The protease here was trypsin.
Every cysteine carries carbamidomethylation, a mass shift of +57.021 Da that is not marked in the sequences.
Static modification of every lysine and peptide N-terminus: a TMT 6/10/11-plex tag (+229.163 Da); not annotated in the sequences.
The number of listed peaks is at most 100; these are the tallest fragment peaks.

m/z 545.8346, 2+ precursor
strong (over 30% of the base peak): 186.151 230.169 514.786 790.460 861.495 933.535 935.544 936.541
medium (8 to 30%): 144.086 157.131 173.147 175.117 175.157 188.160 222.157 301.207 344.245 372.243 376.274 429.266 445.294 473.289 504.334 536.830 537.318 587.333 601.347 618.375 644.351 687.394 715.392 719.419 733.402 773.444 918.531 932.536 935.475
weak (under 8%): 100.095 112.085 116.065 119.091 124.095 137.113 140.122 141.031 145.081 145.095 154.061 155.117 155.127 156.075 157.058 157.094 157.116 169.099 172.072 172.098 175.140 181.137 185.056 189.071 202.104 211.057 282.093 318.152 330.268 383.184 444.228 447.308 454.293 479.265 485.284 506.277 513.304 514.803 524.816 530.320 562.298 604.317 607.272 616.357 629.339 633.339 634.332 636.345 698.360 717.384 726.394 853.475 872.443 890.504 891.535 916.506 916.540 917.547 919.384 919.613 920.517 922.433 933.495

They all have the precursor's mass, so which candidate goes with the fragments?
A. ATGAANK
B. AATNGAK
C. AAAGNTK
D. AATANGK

B = AATNGAK.

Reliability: almost certain
Peak identities:
230.169: tag ion
790.460: y6
618.375: y4
644.351: b5
719.419: y5
372.243: b2
715.392: b6
537.318: precursor-NH3²⁺
376.274: y1
473.289: b3
504.334: y3
601.347: y4-NH3
301.207: b1
445.294: a3
344.245: a2
536.830: precursor-H2O²⁺
687.394: a6
587.333: b4
447.308: y2
616.357: a5
698.360: b6-NH3